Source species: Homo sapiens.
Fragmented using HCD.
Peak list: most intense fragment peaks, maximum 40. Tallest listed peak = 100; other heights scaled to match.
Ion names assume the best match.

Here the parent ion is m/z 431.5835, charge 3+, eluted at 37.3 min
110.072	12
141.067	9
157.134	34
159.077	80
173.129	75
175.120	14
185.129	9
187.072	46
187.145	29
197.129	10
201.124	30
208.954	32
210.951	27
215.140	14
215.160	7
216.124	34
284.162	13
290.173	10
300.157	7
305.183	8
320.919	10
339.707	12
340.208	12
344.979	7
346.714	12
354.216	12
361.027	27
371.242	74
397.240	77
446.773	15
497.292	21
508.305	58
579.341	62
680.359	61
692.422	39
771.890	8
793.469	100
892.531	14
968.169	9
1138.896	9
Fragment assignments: 175.120 is y1 +R; 371.242 is y3 +PV; 508.305 is y4 +H; 579.341 is y5 +A; 290.173 is y5²⁺; 692.422 is y6 +L; 346.714 is y6²⁺; 793.469 is y7 +T; 397.240 is y7²⁺; 892.531 is y8 +V; 446.773 is y8²⁺; 497.292 is y9²⁺ +T; 187.072 is b2 +DA; 300.157 is b3 +L; 354.216 is y3-NH3; 159.077 is a2; 157.134 is int(AL-CO); 173.129 is int(TV-CO); 185.129 is int(AL); 187.145 is int(LT-CO); 197.129 is int(PV); 201.124 is int(TV); 215.140 is int(LT); 110.072 is imm. H
Match: DALTVTLAHPVR
P(correct): 99%
Mods: none
Calculated monoisotopic mass: 1291.7248 Da
Explained intensity: 75%
Source protein: Phosphatidylinositol 3-kinase regulatory subunit beta (PIK3R2, O00459)
Location: 706-717